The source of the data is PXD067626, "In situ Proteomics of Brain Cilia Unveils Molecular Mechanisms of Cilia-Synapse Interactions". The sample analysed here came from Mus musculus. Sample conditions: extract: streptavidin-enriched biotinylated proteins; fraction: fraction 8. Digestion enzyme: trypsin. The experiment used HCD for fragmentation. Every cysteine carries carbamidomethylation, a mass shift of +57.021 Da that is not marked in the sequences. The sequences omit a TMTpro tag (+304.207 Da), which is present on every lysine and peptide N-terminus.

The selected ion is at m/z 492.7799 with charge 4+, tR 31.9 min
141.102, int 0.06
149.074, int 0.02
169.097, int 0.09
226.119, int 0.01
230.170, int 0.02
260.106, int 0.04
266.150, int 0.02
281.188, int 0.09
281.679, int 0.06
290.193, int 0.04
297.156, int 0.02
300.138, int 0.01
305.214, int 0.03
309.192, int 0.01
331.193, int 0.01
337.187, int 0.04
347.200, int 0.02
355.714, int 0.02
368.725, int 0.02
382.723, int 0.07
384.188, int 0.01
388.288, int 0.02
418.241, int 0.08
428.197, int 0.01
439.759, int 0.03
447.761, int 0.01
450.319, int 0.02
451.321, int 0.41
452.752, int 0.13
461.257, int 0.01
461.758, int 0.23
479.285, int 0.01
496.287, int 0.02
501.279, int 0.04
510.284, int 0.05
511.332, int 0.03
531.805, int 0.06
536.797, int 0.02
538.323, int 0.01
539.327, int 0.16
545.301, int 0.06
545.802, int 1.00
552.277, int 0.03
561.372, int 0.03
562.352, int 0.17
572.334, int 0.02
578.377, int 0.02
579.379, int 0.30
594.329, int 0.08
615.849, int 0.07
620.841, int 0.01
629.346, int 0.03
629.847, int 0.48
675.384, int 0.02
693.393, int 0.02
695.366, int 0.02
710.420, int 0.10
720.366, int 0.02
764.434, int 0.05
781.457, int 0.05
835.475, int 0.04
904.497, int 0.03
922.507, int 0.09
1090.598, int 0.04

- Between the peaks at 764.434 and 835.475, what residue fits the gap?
  The spacing comes out at 71.041. That corresponds to alanine (A), residue mass 71.037.

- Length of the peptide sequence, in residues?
  The peptide has 13 residues.

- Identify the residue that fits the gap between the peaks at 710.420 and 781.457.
  The gap is 71.037, which matches alanine (A), residue mass 71.037.

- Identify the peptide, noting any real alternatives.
  PHPQASPAPAMQK 99%

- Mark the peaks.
  141.102 -> internal-PA-CO | 169.097 -> internal-PA | 226.119 -> internal-PQ | 260.106 -> internal-MQ | 266.150 -> internal-PAP | 281.679 -> y2-NH3 2+ | 290.193 -> y2 2+ | 297.156 -> internal-PQA | 300.138 -> internal-PAM | 305.214 -> cleaved tag | 337.187 -> internal-PAPA | 347.200 -> y3-NH3 2+ | 355.714 -> y3 2+ | 382.723 -> b4 2+ | 384.188 -> internal-PQAS | 418.241 -> b5 2+ | 428.197 -> internal-PAMQ | 439.759 -> y5 2+ | 451.321 -> y1 | 452.752 -> b6-H2O 2+ | 461.758 -> b6 2+ | 501.279 -> b7-H2O 2+ | 510.284 -> b7 2+ | 511.332 -> a2 | 536.797 -> b8-H2O 2+ | 539.327 -> b2 | 545.802 -> b8 2+ | 552.277 -> internal-PQASPA | 561.372 -> y2-H2O | 562.352 -> y2-NH3 | 579.379 -> y2 | 594.329 -> b9 2+ | 620.841 -> b10-H2O 2+ | 629.847 -> b10 2+ | 693.393 -> y3-NH3 | 695.366 -> b11 2+ | 710.420 -> y3 | 764.434 -> b4 | 781.457 -> y4 | 835.475 -> b5 | 904.497 -> b6-H2O | 922.507 -> b6 | 1090.598 -> b8

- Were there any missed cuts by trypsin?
  No site was missed.

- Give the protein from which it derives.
  Protein bassoon (Bsn, O88737), residues 3690 to 3702.

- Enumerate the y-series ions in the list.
  y1, y2, y3, y4 and y5.